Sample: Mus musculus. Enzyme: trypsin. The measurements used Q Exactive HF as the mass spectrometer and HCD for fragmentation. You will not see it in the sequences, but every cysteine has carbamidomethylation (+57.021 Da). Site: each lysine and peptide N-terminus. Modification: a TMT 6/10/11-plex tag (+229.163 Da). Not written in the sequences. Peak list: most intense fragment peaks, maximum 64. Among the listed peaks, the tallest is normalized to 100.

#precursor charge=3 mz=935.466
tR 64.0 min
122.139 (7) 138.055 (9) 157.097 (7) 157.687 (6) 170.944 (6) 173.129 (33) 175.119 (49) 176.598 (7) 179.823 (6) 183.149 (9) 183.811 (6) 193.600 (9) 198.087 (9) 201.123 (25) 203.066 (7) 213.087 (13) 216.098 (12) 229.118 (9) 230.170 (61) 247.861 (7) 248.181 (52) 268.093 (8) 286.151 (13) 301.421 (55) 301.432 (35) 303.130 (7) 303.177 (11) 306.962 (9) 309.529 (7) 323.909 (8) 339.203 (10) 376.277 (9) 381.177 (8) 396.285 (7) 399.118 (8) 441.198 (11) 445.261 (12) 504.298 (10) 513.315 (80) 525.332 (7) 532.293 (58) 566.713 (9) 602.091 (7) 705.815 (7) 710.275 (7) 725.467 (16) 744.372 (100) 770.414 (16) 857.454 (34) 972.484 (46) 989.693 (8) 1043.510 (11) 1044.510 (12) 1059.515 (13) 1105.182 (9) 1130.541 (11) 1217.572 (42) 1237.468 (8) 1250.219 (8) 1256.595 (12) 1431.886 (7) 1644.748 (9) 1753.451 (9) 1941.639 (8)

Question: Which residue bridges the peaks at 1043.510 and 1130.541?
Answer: The residue matching the gap of 87.031 is serine (S), residue mass 87.032.

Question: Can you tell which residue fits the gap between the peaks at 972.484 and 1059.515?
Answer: A residue mass of 87.032, that of serine (S), matches the observed gap of 87.031.

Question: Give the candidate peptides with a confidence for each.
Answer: TNSPDLDSQSLSLSSGTDQEPLQR
Match confidence: confident

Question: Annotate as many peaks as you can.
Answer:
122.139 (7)[none] 138.055 (9)[none] 157.097 (7)[none] 157.687 (6)[none] 170.944 (6)[none] 173.129 (33)[internal SL-CO] 175.119 (49)[y1] 176.598 (7)[none] 179.823 (6)[none] 183.149 (9)[none] 183.811 (6)[none] 193.600 (9)[none] 198.087 (9)[internal SQ-H2O] 201.123 (25)[internal SL] 203.066 (7)[internal DS] 213.087 (13)[internal PD] 216.098 (12)[internal SQ] 229.118 (9)[internal DL] 230.170 (61)[intact tag] 247.861 (7)[none] 248.181 (52)[none] 268.093 (8)[none] 286.151 (13)[y2-NH3] 301.421 (55)[none] 301.432 (35)[none] 303.130 (7)[internal SQS] 303.177 (11)[y2] 306.962 (9)[none] 309.529 (7)[none] 323.909 (8)[none] 339.203 (10)[internal PLQ] 376.277 (9)[none] 381.177 (8)[none] 396.285 (7)[none] 399.118 (8)[none] 441.198 (11)[internal PDLD] 445.261 (12)[b2] 504.298 (10)[a3] 513.315 (80)[y4] 525.332 (7)[none] 532.293 (58)[b3] 566.713 (9)[none] 602.091 (7)[none] 705.815 (7)[none] 710.275 (7)[none] 725.467 (16)[none] 744.372 (100)[b5] 770.414 (16)[y6] 857.454 (34)[b6] 972.484 (46)[b7] 989.693 (8)[none] 1043.510 (11)[y9] 1044.510 (12)[y9 13C] 1059.515 (13)[b8] 1105.182 (9)[none] 1130.541 (11)[y10] 1217.572 (42)[y11] 1237.468 (8)[none] 1250.219 (8)[none] 1256.595 (12)[b10-H2O] 1431.886 (7)[none] 1644.748 (9)[none] 1753.451 (9)[none] 1941.639 (8)[none]

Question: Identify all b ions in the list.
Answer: b2, b3, b5, b6, b7 and b8.

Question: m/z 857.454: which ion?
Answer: The identity of the m/z 857.454 peak is b6: the first 6 residues (TNSPDL), charge 1+.

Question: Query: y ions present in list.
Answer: y1, y2, y4, y6, y9, y10 and y11.